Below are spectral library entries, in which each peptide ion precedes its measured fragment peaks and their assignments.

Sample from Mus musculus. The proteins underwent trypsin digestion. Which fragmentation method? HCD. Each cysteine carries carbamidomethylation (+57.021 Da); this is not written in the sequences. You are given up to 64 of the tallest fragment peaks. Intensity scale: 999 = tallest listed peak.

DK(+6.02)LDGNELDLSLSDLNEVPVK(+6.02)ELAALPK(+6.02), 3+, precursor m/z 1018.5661
101.072	41	?
110.071	164	?
118.998	72	?
120.081	86	?
129.102	90	?
135.122	458	y(1)-H2O
136.106	71	y(1)-NH3
138.055	236	?
153.133	252	y(1)
168.065	75	?
169.133	87	int. VP-CO
178.053	112	?
185.165	93	?
197.128	61	int. VP
201.123	118	int. LS
204.087	151	?
228.134	89	int. LN
229.118	70	int. LD
232.139	206	b(2)-H2O
232.175	209	y(2)-H2O
244.093	136	int. NE
244.166	96	?
250.149	141	b(2)
250.185	999	y(2)
253.093	68	?
298.140	41	?
305.574	176	?
345.223	82	b(3)-H2O
363.233	142	b(3)
363.269	76	y(3)
438.256	69	?
441.295	43	y(8)²⁺
478.259	139	b(4)
539.357	191	y(10)²⁺
573.369	41	int. PVK(+6.02)EL
588.890	102	y(11)²⁺
632.407	97	?
644.407	92	y(12)-H2O²⁺
715.441	243	?
738.444	77	?
759.353	67	?
778.365	44	b(7)
797.081	104	?
828.527	517	?
868.133	129	?
875.502	95	?
881.582	82	y(8)
891.446	88	b(8)
896.461	96	?
939.453	87	b(17)²⁺
1006.476	135	b(9)
1012.553	82	precursor-H2O³⁺
1077.706	619	y(10)
1092.673	83	?
1119.559	113	b(10)
1176.781	63	y(11)
1188.586	41	b(11)-H2O
1206.590	113	b(11)
1288.718	63	y(24)²⁺
1319.679	75	b(12)
1403.257	77	?
1419.861	72	y(13)
1521.740	128	b(14)
1976.970	40	b(18)
ID confidence: firm, 99%

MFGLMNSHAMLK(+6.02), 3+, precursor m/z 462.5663
104.053	954	immonium M
110.072	97	immonium H
120.081	890	immonium F
129.102	120	?
130.065	81	?
130.087	54	?
132.081	134	?
135.122	303	y(1)-H2O
136.076	62	?
136.106	211	y(1)-NH3
143.118	501	int. GL-CO
147.113	82	?
153.133	316	y(1)
169.134	94	?
171.113	130	int. GL
173.129	999	?
175.119	49	?
177.102	95	int. FG-CO
185.165	78	?
187.144	56	?
201.123	180	?
205.097	148	int. FG
206.100	457	?
209.103	55	int. HA
213.160	86	?
217.137	84	?
233.165	267	?
251.121	890	a(2)
261.159	87	?
266.217	127	y(2)
276.167	87	?
279.116	68	b(2)
294.181	136	?
296.136	51	int. SHA
300.119	46	?
305.572	52	?
318.129	79	b(3)-H2O
318.181	96	int. FGL
336.138	53	b(3)
397.258	86	y(3)
407.265	50	?
410.178	74	int. NSHA
427.176	44	int. SHAM
431.213	63	b(4)-H2O
468.295	132	y(4)
469.238	151	y(8)²⁺
525.781	44	y(9)²⁺
541.219	157	?
554.290	75	y(10)²⁺
566.294	85	?
605.354	93	y(5)
614.396	79	?
637.356	50	?
654.303	64	?
664.308	44	?
665.362	158	?
672.259	69	?
692.385	145	y(6)
711.324	44	?
724.388	461	?
785.342	64	?
806.428	274	y(7)
842.365	43	?
937.469	236	y(8)
ID confidence: firm, 99%

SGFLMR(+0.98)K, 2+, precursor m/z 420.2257
101.071	14	?
103.055	14	?
104.053	31	immonium M
110.072	33	?
115.087	97	?
117.066	138	a(2)
120.081	999	immonium F
127.087	28	?
129.102	96	y(1)-H2O
130.086	70	y(1)-NH3
135.122	29	?
136.076	71	?
136.107	12	?
143.118	31	?
145.061	124	b(2)
147.113	149	y(1)
153.133	13	?
155.082	19	?
169.133	22	?
173.129	17	?
175.119	42	?
177.102	79	int. GF-CO
187.144	20	?
197.128	11	?
201.106	15	?
201.123	13	?
205.097	26	int. GF
217.137	61	int. LM-CO
233.165	102	int. FL-CO
235.143	13	?
245.131	58	int. LM
246.127	144	?
247.108	35	?
249.159	20	?
261.159	69	int. FL
261.192	20	?
269.161	12	?
270.145	11	?
272.105	12	?
274.118	16	b(3)-H2O
287.171	96	y(2)-NH3
289.133	43	int. MR(+0.98)
292.129	113	b(3)
304.197	69	y(2)
305.569	23	?
318.181	45	int. GFL
339.685	14	y(5)-NH3²⁺
359.210	40	?
392.200	11	int. FLM
392.232	28	?
402.216	14	int. LMR(+0.98)
405.213	12	b(4)
418.211	138	y(3)-NH3
435.238	140	y(3)
505.316	62	?
531.295	131	y(4)-NH3
548.322	129	y(4)
652.383	17	?
678.364	62	y(5)-NH3
684.423	22	?
695.391	19	y(5)
709.404	13	?
735.385	49	y(6)-NH3
752.412	13	y(6)
ID confidence: good, 90%

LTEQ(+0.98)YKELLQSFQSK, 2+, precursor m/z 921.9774
101.071	337	immonium Q
120.081	483	immonium F
129.102	999	y(1)-H2O
136.076	412	immonium Y
147.112	230	y(1)
159.092	211	?
175.119	389	?
178.053	277	?
187.144	389	a(2)
197.128	348	b(2)-H2O
201.123	281	?
213.087	231	int. TE-H2O
213.540	383	?
215.139	569	b(2)
216.134	234	y(2)-H2O
231.097	260	int. TE
234.144	772	y(2)
242.149	361	int. LQ
244.108	286	?
248.070	205	?
259.092	294	int. EQ(+0.98)
279.133	350	?
292.165	283	int. YK
298.118	272	?
305.558	237	?
316.128	197	?
326.170	517	b(3)-H2O
344.192	240	y(3)-H2O
345.176	414	y(3)-NH3
360.139	370	int. TEQ(+0.98)
362.202	236	y(3)
392.199	212	?
422.154	198	int. EQ(+0.98)Y
461.245	234	?
473.223	444	b(4)
509.270	321	y(4)
574.326	324	?
596.305	873	y(5)
689.358	395	?
707.332	208	y(6)-NH3
724.362	403	y(6)
777.388	386	?
788.424	398	?
814.907	258	y(13)²⁺
837.445	580	y(7)
843.418	275	?
865.432	289	y(14)²⁺
875.413	201	b(7)-H2O
893.426	336	b(7)
912.970	398	precursor-H2O²⁺
916.488	417	?
950.531	459	y(8)
1000.435	545	?
1006.510	325	b(8)
1029.564	267	?
1079.570	872	y(9)
1114.518	195	?
1119.590	250	b(9)
1162.564	221	?
1163.567	405	?
1200.691	371	?
1207.672	632	y(10)
1228.560	271	?
1370.728	268	y(11)
ID confidence: firm, 99%